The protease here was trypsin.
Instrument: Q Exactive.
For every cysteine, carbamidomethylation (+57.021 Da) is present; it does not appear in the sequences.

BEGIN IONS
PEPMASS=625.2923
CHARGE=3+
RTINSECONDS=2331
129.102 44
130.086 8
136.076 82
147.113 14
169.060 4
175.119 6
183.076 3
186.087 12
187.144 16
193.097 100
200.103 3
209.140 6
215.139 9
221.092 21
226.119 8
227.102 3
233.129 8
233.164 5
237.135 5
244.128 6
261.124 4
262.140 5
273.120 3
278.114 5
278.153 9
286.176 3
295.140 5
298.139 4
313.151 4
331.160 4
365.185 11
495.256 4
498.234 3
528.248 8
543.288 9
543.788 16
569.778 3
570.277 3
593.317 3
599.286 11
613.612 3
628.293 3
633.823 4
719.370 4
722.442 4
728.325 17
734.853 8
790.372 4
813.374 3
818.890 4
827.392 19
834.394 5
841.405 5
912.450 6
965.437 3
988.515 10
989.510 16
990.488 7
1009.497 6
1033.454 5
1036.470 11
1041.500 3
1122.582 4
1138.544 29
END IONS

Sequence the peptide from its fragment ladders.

A neutral mass of 1872.855 Da follows from the precursor at m/z 625.2923 with charge 3+.

The y series goes from the C-terminus, and its starting value is water plus a proton (19.018):
y1 147.113: +128.095 = K
y2 278.153: +131.040 = M
y3 365.185: +87.032 = S
y4 528.248: +163.063 = Y
y5 599.286: +71.038 = A
y6 728.325: +129.039 = E
y7 841.405: +113.080 = L/I
y8 912.450: +71.045 = A
y9 1041.500: +129.050 = E
y10 1138.544: +97.044 = P
Difference between MH+ and the last y ion: 735.32 = residues left unassigned

b series | from N-terminus | start H+ (1.007):
b2 221.092: +220.085 = a gap that may be G + Y (this step gives no order)
b3 278.114: +57.022 = G
b 1033.454: +755.340 = residues left unassigned

From b 278.114, y 1138.544 and the neutral mass: 458.21 = residues left unassigned

What the steps support is (220.085 Da)G(458.21 Da)PEALEAYSMK; they leave the rest open. Any L could be I.

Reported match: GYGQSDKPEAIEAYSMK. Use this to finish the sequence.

220.085 Da is GY, whose residues add up to 220.085.
458.21 Da is QSDK, whose residues add up to 458.213.
Total: 1872.856 Da calculated, 1872.855 Da from the precursor.

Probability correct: 0.99
Peaks accounted for:
- y_1, 147.11
- y_2, 278.15
- y_3, 365.19
- y_4, 528.25
- y_5, 599.29
- y_6, 728.33
- y_7, 841.41
- y_8, 912.45
- y_9, 1041.50
- y_10, 1138.54
- y_10²⁺, 569.78
- y_11²⁺, 633.82
- y_13²⁺, 734.85
- y_15²⁺, 827.39
- b_2, 221.09
- b_3, 278.11
- b_10, 1033.45
- y_1-H2O, 129.10
- y_1-NH3, 130.09
- y_2-NH3, 261.12
- y_14-NH3²⁺, 790.37
- a_2, 193.10
- internal-GQ, 186.09
- internal-PE, 227.10
- internal-DK, 244.13
- internal-GQS, 273.12
- internal-PEA, 298.14
- internal-SDK-H2O, 313.15
- internal-SDK, 331.16
- Y immonium, 136.08
- y_10²⁺ isotope, 570.28
Probably co-isolated: TIAMDSTEGLGR (2+, m/z 625.80): y_1 175.12, b_2 215.14, b_3 286.18, y_7 719.37, y_8 834.39, y_9 965.44, y_10 1036.47